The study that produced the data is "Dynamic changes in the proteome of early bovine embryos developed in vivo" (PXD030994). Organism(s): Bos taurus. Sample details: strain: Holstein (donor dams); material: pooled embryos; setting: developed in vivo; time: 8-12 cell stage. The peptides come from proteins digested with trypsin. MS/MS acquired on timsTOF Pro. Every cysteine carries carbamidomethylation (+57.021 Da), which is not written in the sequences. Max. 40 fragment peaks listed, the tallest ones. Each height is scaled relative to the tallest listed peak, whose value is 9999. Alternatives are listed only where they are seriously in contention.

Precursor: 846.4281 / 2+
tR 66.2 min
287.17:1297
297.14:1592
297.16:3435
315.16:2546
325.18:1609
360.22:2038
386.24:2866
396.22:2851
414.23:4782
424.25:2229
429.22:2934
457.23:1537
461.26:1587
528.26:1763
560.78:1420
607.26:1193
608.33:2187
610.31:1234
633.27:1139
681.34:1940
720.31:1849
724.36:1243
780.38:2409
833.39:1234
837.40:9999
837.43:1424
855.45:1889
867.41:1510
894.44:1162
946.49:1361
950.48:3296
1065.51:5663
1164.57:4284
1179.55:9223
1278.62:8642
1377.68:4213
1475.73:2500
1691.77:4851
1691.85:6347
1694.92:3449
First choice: GASVVVNDLGGDFTGVGK
Reliability: almost certain, 99%
Next best: none in contention
PTMs: none; Precursor mass error: -6.5 ppm; Matched intensity: 63%; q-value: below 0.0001; Source protein: Peroxisomal multifunctional enzyme type 2 (HSD17B4, A0AAA9TEQ9); Position in protein: 33-50; Protein's organism: Bos taurus; Precursor neutral mass: 1690.842 Da; Stretches of unproven order: G1-V4, G11-D12, G15-K18
Explained peaks: 360.22 y4, 461.26 y5, 608.33 y6, 780.38 y8, 837.40 y9, 950.48 y10, 1065.51 y11, 1179.55 y12, 1278.62 y13, 1377.68 y14, 315.16 b4, 414.23 b5, 855.45 b9, 396.22 b5-18, 610.31 b7-17, 724.36 b8-18, 287.17 a4, 386.24 a5, 1691.85 precursor